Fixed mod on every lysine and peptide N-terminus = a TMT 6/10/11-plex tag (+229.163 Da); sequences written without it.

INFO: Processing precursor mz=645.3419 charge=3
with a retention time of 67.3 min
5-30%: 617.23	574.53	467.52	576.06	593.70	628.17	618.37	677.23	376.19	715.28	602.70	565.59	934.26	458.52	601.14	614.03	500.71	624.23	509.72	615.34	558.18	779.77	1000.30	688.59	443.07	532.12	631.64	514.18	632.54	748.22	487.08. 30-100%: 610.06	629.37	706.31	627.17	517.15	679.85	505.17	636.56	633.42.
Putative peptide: GETTTE(-h2o)AVDAATAEK - 30%; alternatively GETTT(-h2o)EAVDAATAEK - 30%; alternatively GE(-h2o)TTTEAVDAATAEK - 10%; alternatively GETT(-h2o)TEAVDAATAEK - 5%
Positional isomers that this scan does not fully resolve.
Fragment ions, taking the likeliest candidate:
ion	m/z
y(1)	376.19
y(7)²⁺	467.52
b(8)²⁺	500.71
y(2)	505.17
b(3) or y(8)²⁺	517.15
b(9)²⁺ or y(3)-H2O	558.18
b(10)²⁺	593.70
b(11)²⁺	629.37
y(4)	677.23
b(12)²⁺	679.85
b(13)-H2O²⁺	706.31
b(13)²⁺	715.28
y(5)	748.22
b(14)²⁺	779.77
y(7)	934.26
b(8)	1000.30

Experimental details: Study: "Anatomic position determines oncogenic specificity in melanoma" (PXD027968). The sample was prepared from Homo sapiens. Sample details: strain: WM3918; material: melanoma cells; genotype: CRKL overexpression; extract: anti-V5 immunoprecipitation; multiplexed groups: V5-tagged CRKL bait (6 replicates) and untagged CRKL control (5 replicates). Enzyme: trypsin. The measurements used Orbitrap Fusion Lumos as the mass spectrometer and CID for fragmentation. The fragment scans are low resolution (about ±0.5 m/z).